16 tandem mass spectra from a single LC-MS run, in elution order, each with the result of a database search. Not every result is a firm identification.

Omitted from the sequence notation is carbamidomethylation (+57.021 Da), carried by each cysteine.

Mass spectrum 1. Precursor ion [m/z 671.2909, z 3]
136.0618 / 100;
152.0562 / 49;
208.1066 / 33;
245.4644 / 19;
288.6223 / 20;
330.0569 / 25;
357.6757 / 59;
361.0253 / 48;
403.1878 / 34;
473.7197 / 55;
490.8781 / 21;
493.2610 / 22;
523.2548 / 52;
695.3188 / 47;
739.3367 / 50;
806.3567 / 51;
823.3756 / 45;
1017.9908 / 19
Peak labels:
mz,ion
493.2610,y5
695.3188,y7
823.3756,y8
739.3367,b7
806.3567,y8-NH3
403.1878,y8-H2O^2
Assignment: DTASHVQSS(+79.97)PVQSDSSTAK (about even, 50%) or DTASHVQS(+79.97)SPVQSDSSTAK (less likely, 10%)
Positional isomers that this scan does not fully resolve.

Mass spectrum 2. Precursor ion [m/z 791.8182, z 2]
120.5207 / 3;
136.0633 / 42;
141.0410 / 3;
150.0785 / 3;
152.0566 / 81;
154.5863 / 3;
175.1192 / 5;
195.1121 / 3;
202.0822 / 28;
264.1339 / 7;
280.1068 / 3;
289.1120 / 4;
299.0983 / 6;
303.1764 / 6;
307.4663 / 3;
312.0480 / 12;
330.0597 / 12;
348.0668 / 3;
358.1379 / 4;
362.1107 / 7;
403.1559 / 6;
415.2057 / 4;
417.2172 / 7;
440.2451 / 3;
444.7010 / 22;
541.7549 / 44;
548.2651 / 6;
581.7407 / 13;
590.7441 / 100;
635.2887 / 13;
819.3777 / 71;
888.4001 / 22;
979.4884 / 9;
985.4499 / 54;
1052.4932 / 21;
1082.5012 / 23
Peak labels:
mz,ion
175.1192,y1
303.1764,y2
417.2172,y3
548.2651,y4
635.2887,y5
819.3777,y7
590.7441,y10^2
202.0822,b2
403.1559,b4
888.4001,y8-H3PO4
444.7010,y8-H3PO4^2
985.4499,y9-H3PO4
1082.5012,y10-H3PO4
541.7549,y10-H3PO4^2
581.7407,y10-H2O^2
299.0983,b3-NH3
195.1121,internal-PP
289.1120,internal-SNS
362.1107,internal-PPS(+79.97)
Assignment: NSNSPPS(+79.97)PSSMNQR (almost certain, 99%)
Calculated mass: 1581.6243 Da
Bond coverage: 8 of 13
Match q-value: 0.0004
Residues whose order the peaks leave open: N1-S2, N3-S4, P5-S7, P8-S9

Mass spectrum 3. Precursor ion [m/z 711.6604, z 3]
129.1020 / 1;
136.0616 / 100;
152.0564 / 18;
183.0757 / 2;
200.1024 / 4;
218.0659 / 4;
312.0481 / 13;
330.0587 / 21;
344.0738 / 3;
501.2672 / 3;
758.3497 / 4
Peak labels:
mz,ion
501.2672,y4
758.3497,y6
200.1024,b2
129.1020,y1-H2O
183.0757,b2-NH3
Assignment: AQTPPGPSLSGSKS(+79.97)PCPQEK (less likely, 25%) or AQT(+79.97)PPGPSLSGSKSPCPQEK (less likely, 15%) or AQTPPGPSLSGS(+79.97)KSPCPQEK (less likely, 5%) or AQTPPGPSLS(+79.97)GSKSPCPQEK (less likely, 5%)
Positional isomers that this scan does not fully resolve.

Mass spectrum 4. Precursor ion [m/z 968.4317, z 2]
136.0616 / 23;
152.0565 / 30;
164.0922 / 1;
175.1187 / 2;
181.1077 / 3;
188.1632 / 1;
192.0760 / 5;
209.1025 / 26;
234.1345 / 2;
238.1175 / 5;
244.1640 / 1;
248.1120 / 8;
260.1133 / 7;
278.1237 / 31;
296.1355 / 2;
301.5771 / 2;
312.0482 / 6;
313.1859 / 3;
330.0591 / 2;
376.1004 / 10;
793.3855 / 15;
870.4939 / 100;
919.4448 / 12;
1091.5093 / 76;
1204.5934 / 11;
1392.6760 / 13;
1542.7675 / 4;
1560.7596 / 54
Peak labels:
mz,ion
175.1187,y1
793.3855,y7
1091.5093,y10
1204.5934,y11
1392.6760,y13
1560.7596,y15
209.1025,b2
376.1004,b3
278.1237,b3-H3PO4
181.1077,a2
919.4448,p-H3PO4^2
Assignment: AHS(+79.97)PASTLPNSPGSTFER (highly likely, 90%)
Calculated mass: 1934.8524 Da
Bond coverage: 7 of 17
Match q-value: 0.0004
Residues whose order the peaks leave open: A1-H2, P4-A5, S6-T7, P9-S11, P12-E17

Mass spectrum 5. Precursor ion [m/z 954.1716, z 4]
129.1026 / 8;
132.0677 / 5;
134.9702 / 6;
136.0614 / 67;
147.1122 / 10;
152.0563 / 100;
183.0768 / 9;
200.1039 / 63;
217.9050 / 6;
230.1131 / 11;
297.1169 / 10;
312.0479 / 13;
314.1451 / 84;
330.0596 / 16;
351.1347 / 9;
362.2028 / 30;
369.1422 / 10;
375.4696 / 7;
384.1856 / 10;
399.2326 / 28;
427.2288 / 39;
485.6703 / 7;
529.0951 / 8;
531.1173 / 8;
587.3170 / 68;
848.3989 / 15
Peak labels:
mz,ion
147.1122,y1
362.2028,y3
587.3170,y5
200.1039,b2
314.1451,b3
427.2288,b4
129.1026,y1-H2O
183.0768,b2-NH3
297.1169,b3-NH3
399.2326,a4
230.1131,internal-TQ
Assignment: AQNLPDSS(+79.97)PTQNYISMHSSQNVQTQESSSPQSQK (less likely, 20%) or AQNLPDSSPTQNYIS(+79.97)MHSSQNVQTQESSSPQSQK (less likely, 5%) or AQNLPDS(+79.97)SPTQNYISMHSSQNVQTQESSSPQSQK (less likely, 5%)
Positional isomers that this scan does not fully resolve.

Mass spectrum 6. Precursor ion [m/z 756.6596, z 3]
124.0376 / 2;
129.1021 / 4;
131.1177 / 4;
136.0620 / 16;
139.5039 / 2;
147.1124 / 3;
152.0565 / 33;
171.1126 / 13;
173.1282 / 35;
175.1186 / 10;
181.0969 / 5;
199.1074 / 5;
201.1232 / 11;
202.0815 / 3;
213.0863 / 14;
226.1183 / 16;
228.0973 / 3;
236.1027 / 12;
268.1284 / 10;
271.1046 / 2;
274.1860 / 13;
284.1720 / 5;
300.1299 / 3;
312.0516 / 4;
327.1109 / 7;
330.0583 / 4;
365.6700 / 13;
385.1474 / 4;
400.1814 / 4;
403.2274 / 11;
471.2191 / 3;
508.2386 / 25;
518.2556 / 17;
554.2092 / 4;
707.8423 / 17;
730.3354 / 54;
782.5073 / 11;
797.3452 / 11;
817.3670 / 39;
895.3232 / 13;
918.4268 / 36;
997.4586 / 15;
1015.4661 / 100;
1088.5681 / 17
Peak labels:
mz,ion
175.1186,y1
274.1860,y2
403.2274,y3
518.2556,y4
730.3354,y6
365.6700,y6^2
817.3670,y7
1015.4661,y9
508.2386,y9^2
201.1232,b2
895.3232,b8
400.1814,y7-H2O^2
471.2191,b5-H3PO4
797.3452,b8-H3PO4
997.4586,b10-H3PO4
173.1282,a2
171.1126,internal-TP-CO
181.0969,internal-TP-H2O
199.1074,internal-TP
202.0815,internal-SN
213.0863,internal-PD
Assignment: SLSNS(+79.97)NPDISGTPTSPDDEVR (about even, 55%) or SLS(+79.97)NSNPDISGTPTSPDDEVR (less likely, 25%) or SLSNSNPDISGT(+79.97)PTSPDDEVR (less likely, 5%)
Positional isomers that this scan does not fully resolve.

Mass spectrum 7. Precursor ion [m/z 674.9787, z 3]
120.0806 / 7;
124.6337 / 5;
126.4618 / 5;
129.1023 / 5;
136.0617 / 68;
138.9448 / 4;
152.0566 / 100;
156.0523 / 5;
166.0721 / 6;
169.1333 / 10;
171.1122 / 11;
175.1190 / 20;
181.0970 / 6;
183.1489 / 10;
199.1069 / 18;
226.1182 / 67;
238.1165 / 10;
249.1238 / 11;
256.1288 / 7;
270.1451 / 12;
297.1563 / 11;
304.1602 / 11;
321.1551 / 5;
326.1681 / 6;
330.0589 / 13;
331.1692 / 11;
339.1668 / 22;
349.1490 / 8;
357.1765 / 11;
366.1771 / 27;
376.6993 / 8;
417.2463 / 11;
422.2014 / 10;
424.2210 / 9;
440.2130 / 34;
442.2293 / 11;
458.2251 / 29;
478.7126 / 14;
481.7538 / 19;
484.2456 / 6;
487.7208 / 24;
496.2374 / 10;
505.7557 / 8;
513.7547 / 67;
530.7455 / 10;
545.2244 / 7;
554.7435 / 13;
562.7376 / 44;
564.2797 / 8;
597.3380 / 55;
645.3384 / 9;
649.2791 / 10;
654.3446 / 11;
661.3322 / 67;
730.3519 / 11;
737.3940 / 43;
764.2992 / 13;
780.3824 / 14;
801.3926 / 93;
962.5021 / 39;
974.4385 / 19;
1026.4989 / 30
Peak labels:
mz,ion
175.1190,y1
304.1602,y2
417.2463,y3
564.2797,y4
661.3322,y5
331.1692,y5^2
562.7376,y9^2
199.1069,b2
270.1451,b3
357.1765,b4
458.2251,b5
654.3446,b7
597.3380,y5-CH4SO
730.3519,y6-H3PO4
801.3926,y7-H3PO4
1026.4989,y9-H3PO4
513.7547,y9-H3PO4^2
530.7455,y9-CH4SO^2
181.0970,b2-H2O
339.1668,b4-H2O
440.2130,b5-H2O
780.3824,b9-H2O
171.1122,a2
226.1182,internal-PQ
238.1165,internal-PAS-H2O
256.1288,internal-PAS
297.1563,internal-PQA
442.2293,internal-PVSGT
Assignment: TPASTPVSGTPQAS(+79.97)PM(+15.99)IER (almost certain, 99%)
Calculated mass: 2021.9129 Da
Bond coverage: 11 of 18
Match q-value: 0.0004
Residues whose order the peaks leave open: T1-P2, P6-V7, S8-T10, P11-S14

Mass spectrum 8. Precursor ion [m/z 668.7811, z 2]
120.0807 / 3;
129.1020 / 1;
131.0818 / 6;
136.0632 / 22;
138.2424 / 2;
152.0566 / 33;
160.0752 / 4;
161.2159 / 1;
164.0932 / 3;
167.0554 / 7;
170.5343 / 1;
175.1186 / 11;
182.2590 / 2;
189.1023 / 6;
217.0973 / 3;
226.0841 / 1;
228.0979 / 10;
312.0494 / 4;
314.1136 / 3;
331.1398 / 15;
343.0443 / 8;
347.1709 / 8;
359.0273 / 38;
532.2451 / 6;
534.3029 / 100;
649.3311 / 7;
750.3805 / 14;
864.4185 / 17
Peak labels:
mz,ion
175.1186,y1
534.3029,y4
649.3311,y5
750.3805,y6
864.4185,y7
228.0979,b3-H3PO4
131.0818,a2
120.0807,Imm-F
Assignment: SAS(+79.97)FNTDPYVR (about even, 60%) or S(+79.97)ASFNTDPYVR (about even, 40%)
Positional isomers that this scan does not fully resolve.

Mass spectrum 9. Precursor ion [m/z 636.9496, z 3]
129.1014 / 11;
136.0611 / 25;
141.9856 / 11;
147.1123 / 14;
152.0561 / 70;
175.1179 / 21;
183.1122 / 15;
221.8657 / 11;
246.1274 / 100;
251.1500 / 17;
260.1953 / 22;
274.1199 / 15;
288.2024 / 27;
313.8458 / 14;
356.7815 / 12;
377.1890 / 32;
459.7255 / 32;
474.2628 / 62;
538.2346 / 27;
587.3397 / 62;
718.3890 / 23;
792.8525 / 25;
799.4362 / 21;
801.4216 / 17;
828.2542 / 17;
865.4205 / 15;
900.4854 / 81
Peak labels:
mz,ion
175.1179,y1
288.2024,y2
474.2628,y4
587.3397,y5
718.3890,y6
865.4205,y7
251.1500,b2
801.4216,y7-CH4SO
Assignment: HLQQGSES(+79.97)PM(+15.99)MIGELR (more likely than not, 70%) or HLQQGS(+79.97)ESPM(+15.99)MIGELR (less likely, 15%)
Positional isomers that this scan does not fully resolve.

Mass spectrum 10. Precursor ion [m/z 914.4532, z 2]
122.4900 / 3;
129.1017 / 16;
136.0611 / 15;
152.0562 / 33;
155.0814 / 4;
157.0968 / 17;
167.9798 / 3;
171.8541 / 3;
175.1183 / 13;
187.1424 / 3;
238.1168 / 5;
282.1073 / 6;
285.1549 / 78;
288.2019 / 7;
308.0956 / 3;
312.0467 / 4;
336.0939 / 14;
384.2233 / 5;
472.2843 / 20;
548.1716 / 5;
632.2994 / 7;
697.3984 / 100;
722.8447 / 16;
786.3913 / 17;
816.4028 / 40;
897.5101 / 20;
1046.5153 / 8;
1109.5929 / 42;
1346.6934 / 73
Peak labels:
mz,ion
175.1183,y1
288.2019,y2
472.2843,y4
697.3984,y6
897.5101,y8
1109.5929,y10
722.8447,y13^2
157.0968,b2
285.1549,b3
384.2233,b4
1346.6934,y13-H3PO4
129.1017,a2
336.0939,internal-PAS(+79.97)
548.1716,internal-PAS(+79.97)PD
Assignment: GVQVPAS(+79.97)PDTVPQPSLR (almost certain, 99%)
Calculated mass: 1826.8928 Da
Bond coverage: 9 of 16
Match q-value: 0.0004
Residues whose order the peaks leave open: G1-V2, P5-S7, P8-D9, T10-V11, P12-Q13, P14-S15

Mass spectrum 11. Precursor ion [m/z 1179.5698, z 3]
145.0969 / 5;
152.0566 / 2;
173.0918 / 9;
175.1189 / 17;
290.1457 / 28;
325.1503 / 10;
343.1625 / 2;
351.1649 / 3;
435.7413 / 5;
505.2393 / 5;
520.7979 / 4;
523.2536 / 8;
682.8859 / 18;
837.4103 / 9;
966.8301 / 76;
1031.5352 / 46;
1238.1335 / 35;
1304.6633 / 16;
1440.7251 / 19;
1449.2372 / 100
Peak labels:
mz,ion
175.1189,y1
290.1457,y2
435.7413,y7^2
520.7979,y9^2
682.8859,y12^2
1031.5352,y19^2
1238.1335,y24^2
173.0918,b2
1440.7251,y28-H3PO4^2
343.1625,b4-H2O
145.0969,a2
Assignment: TASTPTPPQT(+79.97)GGGLEPQANGETPQVAVIVRPDDR (less likely, 25%) or TASTPT(+79.97)PPQTGGGLEPQANGETPQVAVIVRPDDR (less likely, 25%) or TAST(+79.97)PTPPQTGGGLEPQANGETPQVAVIVRPDDR (less likely, 25%) or TAS(+79.97)TPTPPQTGGGLEPQANGETPQVAVIVRPDDR (less likely, 10%)
Positional isomers that this scan does not fully resolve.

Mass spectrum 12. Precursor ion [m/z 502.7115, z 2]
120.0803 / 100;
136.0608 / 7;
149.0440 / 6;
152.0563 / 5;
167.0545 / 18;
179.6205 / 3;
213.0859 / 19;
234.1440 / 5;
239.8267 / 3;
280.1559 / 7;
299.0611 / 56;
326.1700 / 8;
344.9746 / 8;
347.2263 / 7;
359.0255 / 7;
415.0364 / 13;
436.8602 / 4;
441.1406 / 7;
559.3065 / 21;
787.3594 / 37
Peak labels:
mz,ion
234.1440,y2
347.2263,y3
559.3065,y5
280.1559,y5^2
213.0859,internal-PD
326.1700,internal-PDL
120.0803,Imm-F
Assignment: FS(+79.97)MPDLSK (highly likely, 90%)
Calculated mass: 1003.4086 Da
Bond coverage: 3 of 7
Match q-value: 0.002
Residues whose order the peaks leave open: F1-M3, P4-D5, S7-K8

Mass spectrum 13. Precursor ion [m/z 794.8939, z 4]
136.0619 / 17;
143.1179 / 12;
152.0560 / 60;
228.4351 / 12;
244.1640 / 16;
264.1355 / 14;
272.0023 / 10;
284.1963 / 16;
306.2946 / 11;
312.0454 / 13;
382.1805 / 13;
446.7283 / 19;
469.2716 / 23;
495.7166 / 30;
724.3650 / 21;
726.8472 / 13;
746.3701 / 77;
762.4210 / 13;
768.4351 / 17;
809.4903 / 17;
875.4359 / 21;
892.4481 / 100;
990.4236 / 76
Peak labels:
mz,ion
244.1640,y2
469.2716,y4
990.4236,y9
495.7166,y9^2
284.1963,b3
809.4903,b8
724.3650,y7-H3PO4
892.4481,y9-H3PO4
446.7283,y9-H3PO4^2
762.4210,b16-H3PO4^2
143.1179,a2
Assignment: GLLAQGLRPES(+79.97)PPPAGPLLNGAPAGES(+79.97)PQPK (about even, 60%)

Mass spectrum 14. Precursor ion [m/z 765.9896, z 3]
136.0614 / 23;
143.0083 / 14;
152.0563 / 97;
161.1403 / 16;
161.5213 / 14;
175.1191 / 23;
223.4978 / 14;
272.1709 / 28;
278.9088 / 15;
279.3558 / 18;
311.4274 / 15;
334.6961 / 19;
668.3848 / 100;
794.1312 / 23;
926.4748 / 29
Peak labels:
mz,ion
175.1191,y1
272.1709,y2
668.3848,y5
334.6961,y5^2
926.4748,y7
Assignment: SGSSPSQS(+79.97)PCSDLEEPWLPR (less likely, 20%) or SGSS(+79.97)PSQSPCSDLEEPWLPR (less likely, 20%) or SGSSPSQSPCS(+79.97)DLEEPWLPR (less likely, 5%)
Positional isomers that this scan does not fully resolve.

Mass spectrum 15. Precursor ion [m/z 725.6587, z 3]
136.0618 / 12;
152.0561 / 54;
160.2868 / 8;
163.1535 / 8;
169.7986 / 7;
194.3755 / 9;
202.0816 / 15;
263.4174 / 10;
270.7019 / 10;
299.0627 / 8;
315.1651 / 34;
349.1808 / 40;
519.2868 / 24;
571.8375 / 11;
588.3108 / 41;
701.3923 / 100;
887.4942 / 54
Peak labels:
mz,ion
349.1808,y3
519.2868,y5
202.0816,b2
315.1651,b3
588.3108,y6-H3PO4
701.3923,y7-H3PO4
887.4942,y9-H3PO4
Assignment: NSLLAGGDDDTMSVIS(+79.97)GISSR (highly likely, 90%)
Calculated mass: 2173.9562 Da
Bond coverage: 4 of 20
Residues whose order the peaks leave open: N1-S2, L4-S16, G17-I18, S19-R21

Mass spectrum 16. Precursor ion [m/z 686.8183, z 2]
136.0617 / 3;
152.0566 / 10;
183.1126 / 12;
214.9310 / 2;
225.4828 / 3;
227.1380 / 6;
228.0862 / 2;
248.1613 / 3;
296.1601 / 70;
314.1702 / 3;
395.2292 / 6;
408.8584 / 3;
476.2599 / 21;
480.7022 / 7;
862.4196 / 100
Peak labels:
mz,ion
476.2599,y4
480.7022,y8^2
227.1380,b2
314.1702,b3
862.4196,y8-H3PO4
296.1601,b3-H2O
395.2292,b4-H2O
Assignment: (+42.01)-ALSVPGYS(+79.97)PGFR (highly likely, 90%)
Calculated mass: 1371.6224 Da
Bond coverage: 4 of 11
Residues whose order the peaks leave open: A1-L2, P5-S8, P9-R12

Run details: organism=Homo sapiens. The protease here was trypsin. Which instrument? Q Exactive Plus.